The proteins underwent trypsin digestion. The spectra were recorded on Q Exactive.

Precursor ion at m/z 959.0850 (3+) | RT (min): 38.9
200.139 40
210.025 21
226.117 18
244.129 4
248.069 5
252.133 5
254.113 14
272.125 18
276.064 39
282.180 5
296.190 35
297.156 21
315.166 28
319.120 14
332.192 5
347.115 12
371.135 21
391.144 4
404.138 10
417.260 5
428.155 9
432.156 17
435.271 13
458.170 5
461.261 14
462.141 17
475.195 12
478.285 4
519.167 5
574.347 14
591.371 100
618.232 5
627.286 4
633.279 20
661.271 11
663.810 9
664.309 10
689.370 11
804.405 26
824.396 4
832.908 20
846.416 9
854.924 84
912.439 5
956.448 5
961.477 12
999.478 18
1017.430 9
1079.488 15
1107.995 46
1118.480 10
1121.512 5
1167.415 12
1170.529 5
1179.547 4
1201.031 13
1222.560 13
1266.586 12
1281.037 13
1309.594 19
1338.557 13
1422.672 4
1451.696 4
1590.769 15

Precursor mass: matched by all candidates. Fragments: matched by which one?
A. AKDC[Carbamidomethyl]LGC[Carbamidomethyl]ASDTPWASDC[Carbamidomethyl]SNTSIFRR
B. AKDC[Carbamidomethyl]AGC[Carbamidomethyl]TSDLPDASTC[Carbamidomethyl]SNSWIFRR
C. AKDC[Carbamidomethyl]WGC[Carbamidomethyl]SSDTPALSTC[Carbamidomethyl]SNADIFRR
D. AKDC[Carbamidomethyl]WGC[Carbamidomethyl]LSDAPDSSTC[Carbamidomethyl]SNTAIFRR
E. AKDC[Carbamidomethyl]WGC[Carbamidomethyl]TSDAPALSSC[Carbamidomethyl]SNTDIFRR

Select C (AKDC[Carbamidomethyl]WGC[Carbamidomethyl]SSDTPALSTC[Carbamidomethyl]SNADIFRR). b and y ion matches: 9 for A, 10 for B, 18 for C, 13 for D and 13 for E.

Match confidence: 0.99
Annotated peaks: 200.139 is b2, 244.129 is int(KD), 248.069 is int(C[Carbamidomethyl]S), 276.064 is int(DC[Carbamidomethyl]), 282.180 is int(PAL), 296.190 is y4^2, 297.156 is b3-H2O, 315.166 is b3, 319.120 is int(C[Carbamidomethyl]W-CO), 347.115 is int(C[Carbamidomethyl]W), 391.144 is int(SSDT), 404.138 is int(C[Carbamidomethyl]WG), 417.260 is int(IFR), 458.170 is b4-NH3, 461.261 is y3-NH3, 462.141 is int(DC[Carbamidomethyl]W), 475.195 is b4, 478.285 is y3, 519.167 is int(DC[Carbamidomethyl]WG), 574.347 is y4-NH3, 591.371 is y4, 633.279 is a5, 661.271 is b5, 663.810 is y11^2, 664.309 is y11^2 iso1, 689.370 is y5-NH3, 804.405 is y14^2, 846.416 is y15-NH3^2, 854.924 is y15^2, 912.439 is y16^2, 961.477 is y8-NH3, 999.478 is y18^2, 1079.488 is y19^2, 1107.995 is y20^2, 1121.512 is y9-NH3, 1167.415 is b10, 1201.031 is y21^2, 1222.560 is y10-NH3, 1281.037 is y22^2, 1309.594 is y11-NH3, 1338.557 is y23^2, 1422.672 is y12-NH3, 1590.769 is y14-NH3